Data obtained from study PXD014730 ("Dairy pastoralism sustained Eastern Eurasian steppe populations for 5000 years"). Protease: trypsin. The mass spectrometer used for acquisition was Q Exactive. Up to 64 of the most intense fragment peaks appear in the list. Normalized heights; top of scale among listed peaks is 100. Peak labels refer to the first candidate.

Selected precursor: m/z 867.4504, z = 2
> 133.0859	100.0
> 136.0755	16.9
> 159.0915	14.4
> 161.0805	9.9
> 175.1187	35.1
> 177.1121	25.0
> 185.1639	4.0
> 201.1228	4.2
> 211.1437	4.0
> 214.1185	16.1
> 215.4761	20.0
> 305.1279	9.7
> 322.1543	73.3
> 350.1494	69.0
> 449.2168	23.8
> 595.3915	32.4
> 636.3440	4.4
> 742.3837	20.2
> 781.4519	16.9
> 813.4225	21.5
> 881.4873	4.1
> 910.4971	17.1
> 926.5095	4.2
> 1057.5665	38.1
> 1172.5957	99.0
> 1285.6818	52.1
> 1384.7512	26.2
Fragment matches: 595.3915 (y5), 781.4519 (y7 +GE), 910.4971 (y8 +E), 1057.5665 (y9 +F), 1172.5957 (y10 +D), 1285.6818 (y11 +L), 1384.7512 (y12 +V), 350.1494 (b2 +WY), 449.2168 (b3 +V), 211.1437 (y2-H2O), 322.1543 (a2), 136.0755 (immonium Y), 159.0915 (immonium W)
Top candidate: WYVLDFEGEPLRPL [99%]
Molecular formula: C84H120N18O22
Theoretical neutral mass: 1732.8825 Da
Precursor mass error: +2.2 ppm
Share of listed intensity explained: 63%
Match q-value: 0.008
Termini: one end was not made by the enzyme
Order taken from the database: W1-Y2, G8-E9, P10-L14